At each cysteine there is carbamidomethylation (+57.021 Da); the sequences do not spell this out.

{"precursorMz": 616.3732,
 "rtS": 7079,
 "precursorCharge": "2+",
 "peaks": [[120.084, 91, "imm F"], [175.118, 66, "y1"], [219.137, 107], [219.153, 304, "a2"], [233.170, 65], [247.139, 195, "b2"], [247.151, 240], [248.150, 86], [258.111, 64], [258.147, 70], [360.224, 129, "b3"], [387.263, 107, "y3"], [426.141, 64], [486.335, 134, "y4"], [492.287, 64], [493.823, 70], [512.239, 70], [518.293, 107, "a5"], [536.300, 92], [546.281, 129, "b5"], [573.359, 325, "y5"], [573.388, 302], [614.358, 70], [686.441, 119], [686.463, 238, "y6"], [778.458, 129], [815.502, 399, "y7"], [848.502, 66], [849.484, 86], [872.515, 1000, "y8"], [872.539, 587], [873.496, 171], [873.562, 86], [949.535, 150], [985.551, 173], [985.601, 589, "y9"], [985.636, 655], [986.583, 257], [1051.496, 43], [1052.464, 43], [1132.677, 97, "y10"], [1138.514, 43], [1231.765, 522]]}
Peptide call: VFLGEISVVLR - 99%
Chemical formula: C58H98N14O15
Theoretical neutral mass: 1230.7336 Da
Error: -1.4 ppm
Share of listed intensity explained: 47%
Precursor neutral mass: 1230.732 Da

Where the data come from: Sample origin: Fasciola hepatica. Sample conditions: material: extracellular vesicles from excretory-secretory products; time: adult stage, 5 h culture; extract: gravity flow dialysis isolation. Protein cleavage by trypsin.